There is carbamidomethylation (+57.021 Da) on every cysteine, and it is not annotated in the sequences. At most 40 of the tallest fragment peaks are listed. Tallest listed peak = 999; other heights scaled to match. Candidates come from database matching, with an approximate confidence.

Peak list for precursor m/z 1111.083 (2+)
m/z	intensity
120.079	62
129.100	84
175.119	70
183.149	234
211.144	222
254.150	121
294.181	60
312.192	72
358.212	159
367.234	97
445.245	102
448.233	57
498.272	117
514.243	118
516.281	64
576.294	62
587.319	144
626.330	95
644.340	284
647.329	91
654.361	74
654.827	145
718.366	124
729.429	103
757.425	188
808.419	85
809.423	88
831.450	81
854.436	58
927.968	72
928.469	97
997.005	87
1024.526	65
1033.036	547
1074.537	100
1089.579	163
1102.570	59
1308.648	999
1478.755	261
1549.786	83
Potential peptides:
#1 (carb)-IPIFSAAGLPHNEIAAQICR | 99%
Formula: C98H157N29O28S
Neutral mass: 2220.151 Da
Explained peaks:
- 175.119: y1
- 448.233: y3
- 576.294: y4
- 647.329: y5
- 718.366: y6
- 831.450: y7
- 1074.537: y9
- 1308.648: y11
- 654.827: y11^2+
- 1478.755: y13
- 1549.786: y14
- 854.436: y16^2+
- 927.968: y17^2+
- 1033.036: y19^2+
- 254.150: b2
- 367.234: b3
- 1024.526: y19-NH3^2+
- 654.361: b6-H2O
- 129.100: a1
- 1102.570: precursor-NH3^2+
- 183.149: internal PI-CO
- 211.144: internal PI
- 358.212: internal PIF
- 445.245: internal PIFS
- 516.281: internal PIFSA
- 587.319: internal PIFSAA
- 120.079: immonium F
- 928.469: y17^2+ isotope

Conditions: Taxon: Homo sapiens. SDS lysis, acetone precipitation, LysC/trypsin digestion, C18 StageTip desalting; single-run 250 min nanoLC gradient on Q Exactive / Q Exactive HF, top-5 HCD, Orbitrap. The sample: material: cell line; strain: SNU119. Digestion was done with trypsin. Ion dissociation was performed by HCD.